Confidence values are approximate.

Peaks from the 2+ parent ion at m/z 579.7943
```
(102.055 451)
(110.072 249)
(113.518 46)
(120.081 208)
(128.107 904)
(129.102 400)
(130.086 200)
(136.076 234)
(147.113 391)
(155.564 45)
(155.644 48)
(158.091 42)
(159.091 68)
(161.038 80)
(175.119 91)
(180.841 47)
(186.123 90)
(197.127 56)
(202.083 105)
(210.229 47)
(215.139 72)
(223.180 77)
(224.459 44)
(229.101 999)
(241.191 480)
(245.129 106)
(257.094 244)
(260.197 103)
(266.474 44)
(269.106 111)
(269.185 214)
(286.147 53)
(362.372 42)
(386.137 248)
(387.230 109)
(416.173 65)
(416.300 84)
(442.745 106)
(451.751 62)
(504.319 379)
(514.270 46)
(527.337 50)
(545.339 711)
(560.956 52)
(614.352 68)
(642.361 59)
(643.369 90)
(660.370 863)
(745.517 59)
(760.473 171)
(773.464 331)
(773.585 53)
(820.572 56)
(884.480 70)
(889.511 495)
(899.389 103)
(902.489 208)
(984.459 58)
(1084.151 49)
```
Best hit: C[+39.9949]IELDERLK
Estimated probability: 75%
Explained peaks:
mz,ion
102.055,imm E
129.102,y1-H2O
130.086,y1-NH3
147.113,y1
229.101,a2
257.094,b2
260.197,y2
386.137,b3
387.230,y6++
416.300,y3
442.745,y7-H2O++
451.751,y7++
527.337,y4-H2O
545.339,y4
642.361,y5-H2O
660.370,y5
773.464,y6
884.480,y7-H2O
899.389,b7
902.489,y7

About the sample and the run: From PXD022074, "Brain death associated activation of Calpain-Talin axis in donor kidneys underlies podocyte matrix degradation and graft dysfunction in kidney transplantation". The sample material stems from Homo sapiens. Conditions of this sample: run type: fraction series; material: kidney cortex biopsy, pooled; fraction: gel slice 15. Protein digestion was performed with trypsin. The instrument was Q Exactive HF.